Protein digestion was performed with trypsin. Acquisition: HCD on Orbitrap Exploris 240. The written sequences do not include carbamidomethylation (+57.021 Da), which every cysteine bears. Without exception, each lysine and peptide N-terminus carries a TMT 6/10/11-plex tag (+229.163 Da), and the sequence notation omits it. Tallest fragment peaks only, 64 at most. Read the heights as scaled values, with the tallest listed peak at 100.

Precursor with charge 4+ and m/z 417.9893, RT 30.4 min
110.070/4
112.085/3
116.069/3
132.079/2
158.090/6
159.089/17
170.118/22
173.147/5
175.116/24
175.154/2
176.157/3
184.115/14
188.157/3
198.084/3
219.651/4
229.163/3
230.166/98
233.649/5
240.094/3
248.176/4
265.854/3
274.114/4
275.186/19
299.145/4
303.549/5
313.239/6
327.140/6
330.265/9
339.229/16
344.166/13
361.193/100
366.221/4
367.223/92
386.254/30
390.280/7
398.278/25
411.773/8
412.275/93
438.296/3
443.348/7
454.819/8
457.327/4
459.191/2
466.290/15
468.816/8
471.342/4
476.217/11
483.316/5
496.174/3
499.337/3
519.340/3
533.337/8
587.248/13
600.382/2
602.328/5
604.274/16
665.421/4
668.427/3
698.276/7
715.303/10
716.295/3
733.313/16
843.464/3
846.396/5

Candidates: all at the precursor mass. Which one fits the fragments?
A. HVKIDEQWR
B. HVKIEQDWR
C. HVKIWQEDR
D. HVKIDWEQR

Answer: B
Number of matched b and y ions: 12 for A, 15 for B, 11 for C and 11 for D.

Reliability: 99%
Fragment matches: 175.116 (y1), 361.193 (y2), 476.217 (y3), 604.274 (y4), 733.313 (y5), 846.396 (y6), 602.328 (y7++), 367.223 (b1), 184.115 (b1++), 466.290 (b2), 233.649 (b2++), 412.275 (b3++), 275.186 (b3+++), 468.816 (b4++), 533.337 (b5++), 158.090 (y1-NH3), 344.166 (y2-NH3), 459.191 (y3-NH3), 587.248 (y4-NH3), 715.303 (y5-H2O), 716.295 (y5-NH3), 339.229 (a1), 438.296 (a2), 443.348 (int. KI-CO), 457.327 (int. VK), 471.342 (int. KI), 600.382 (int. KIE), 110.070 (immonium H), 112.085 (immonium R-NH3), 159.089 (immonium W), 230.166 (cleaved tag)